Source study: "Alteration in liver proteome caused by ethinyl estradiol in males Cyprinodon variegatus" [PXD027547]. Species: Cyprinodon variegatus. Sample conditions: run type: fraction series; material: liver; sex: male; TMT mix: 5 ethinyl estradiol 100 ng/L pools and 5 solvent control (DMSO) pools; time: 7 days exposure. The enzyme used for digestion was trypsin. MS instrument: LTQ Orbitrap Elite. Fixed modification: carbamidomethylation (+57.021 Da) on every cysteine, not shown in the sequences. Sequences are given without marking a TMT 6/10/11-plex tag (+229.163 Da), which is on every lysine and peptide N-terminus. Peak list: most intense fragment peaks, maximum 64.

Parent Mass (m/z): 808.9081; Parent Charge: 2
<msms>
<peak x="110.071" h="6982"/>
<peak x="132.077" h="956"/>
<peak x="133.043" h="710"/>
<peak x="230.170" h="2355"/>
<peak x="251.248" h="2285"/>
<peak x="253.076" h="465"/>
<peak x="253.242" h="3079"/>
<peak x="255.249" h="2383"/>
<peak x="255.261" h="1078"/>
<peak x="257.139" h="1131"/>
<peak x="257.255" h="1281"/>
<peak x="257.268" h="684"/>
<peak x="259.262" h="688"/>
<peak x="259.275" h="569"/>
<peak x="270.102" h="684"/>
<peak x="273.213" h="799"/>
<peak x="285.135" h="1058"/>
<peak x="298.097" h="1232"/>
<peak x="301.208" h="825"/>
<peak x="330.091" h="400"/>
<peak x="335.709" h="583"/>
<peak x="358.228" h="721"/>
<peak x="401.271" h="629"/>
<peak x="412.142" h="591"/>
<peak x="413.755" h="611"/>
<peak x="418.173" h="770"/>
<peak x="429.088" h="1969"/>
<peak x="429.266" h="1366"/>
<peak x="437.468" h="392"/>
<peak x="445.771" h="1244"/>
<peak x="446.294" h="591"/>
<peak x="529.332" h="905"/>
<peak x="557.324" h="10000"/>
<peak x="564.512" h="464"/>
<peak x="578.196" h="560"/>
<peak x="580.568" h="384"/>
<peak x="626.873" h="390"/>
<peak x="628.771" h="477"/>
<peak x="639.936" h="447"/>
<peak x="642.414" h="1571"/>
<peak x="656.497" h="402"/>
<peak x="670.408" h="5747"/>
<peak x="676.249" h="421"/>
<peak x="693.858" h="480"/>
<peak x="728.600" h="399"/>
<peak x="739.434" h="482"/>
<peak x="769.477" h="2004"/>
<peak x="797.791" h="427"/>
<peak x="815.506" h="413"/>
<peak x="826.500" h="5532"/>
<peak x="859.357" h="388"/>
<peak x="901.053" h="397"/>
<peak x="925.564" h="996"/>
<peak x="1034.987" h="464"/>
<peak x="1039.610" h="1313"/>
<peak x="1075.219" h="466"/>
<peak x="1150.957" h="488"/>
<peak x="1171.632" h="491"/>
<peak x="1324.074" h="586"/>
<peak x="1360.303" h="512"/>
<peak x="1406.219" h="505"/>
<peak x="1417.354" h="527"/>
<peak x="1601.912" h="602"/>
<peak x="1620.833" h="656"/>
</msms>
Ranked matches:
1. AGAQIVGVNCHFD (firm)
Chemical formula: C67[13C]4H110N19[15N]O21S
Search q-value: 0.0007
Residues the ladder does not order: H11-D13
Peaks accounted for:
y3: 418.173
b1: 301.208
b2: 358.228
b3: 429.266
b4: 557.324
b5: 670.408
b6: 769.477
b7: 826.500
b8: 925.564
b9: 1039.610
a1: 273.213
a3: 401.271
a4: 529.332
a5: 642.414
HF-CO internal: 257.139
CH-CO internal: 270.102
HF internal: 285.135
CH internal: 298.097
NCH internal: 412.142
imm. H: 110.071
imm. C(cam): 133.043
cleaved tag: 230.170